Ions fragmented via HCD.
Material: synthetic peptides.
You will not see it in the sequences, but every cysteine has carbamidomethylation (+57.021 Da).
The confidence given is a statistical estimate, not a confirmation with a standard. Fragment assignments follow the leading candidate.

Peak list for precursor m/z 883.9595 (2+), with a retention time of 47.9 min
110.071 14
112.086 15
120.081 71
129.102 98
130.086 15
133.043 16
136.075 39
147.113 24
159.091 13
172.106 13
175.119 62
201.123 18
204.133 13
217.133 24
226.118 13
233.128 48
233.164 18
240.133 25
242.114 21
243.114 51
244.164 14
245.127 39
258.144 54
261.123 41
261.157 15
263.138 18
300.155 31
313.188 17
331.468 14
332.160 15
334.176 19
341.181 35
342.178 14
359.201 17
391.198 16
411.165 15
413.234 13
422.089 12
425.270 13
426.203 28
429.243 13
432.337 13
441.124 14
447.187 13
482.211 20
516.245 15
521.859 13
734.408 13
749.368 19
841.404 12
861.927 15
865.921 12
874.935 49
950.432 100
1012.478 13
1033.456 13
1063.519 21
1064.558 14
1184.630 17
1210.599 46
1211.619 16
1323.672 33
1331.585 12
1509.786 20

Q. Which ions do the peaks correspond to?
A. 175.119 (y1 +R) | 359.201 (y3 +PS) | 950.432 (y8) | 1063.519 (y9 +I) | 1210.599 (y10 +F) | 1323.672 (y11 +I) | 1509.786 (y13 +SV) | 258.144 (b2 +KE) | 245.127 (y2-NH3) | 342.178 (y3-NH3) | 240.133 (b2-H2O) | 112.086 (imm. R-NH3) | 120.081 (imm. F)

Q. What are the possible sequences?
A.
#1 KESVIFIPESFMPSR (very strong, 99%)

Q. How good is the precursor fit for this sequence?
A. Taking 883.9609 as the calculated m/z, the error equals -1.6 ppm.

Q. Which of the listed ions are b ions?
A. b2.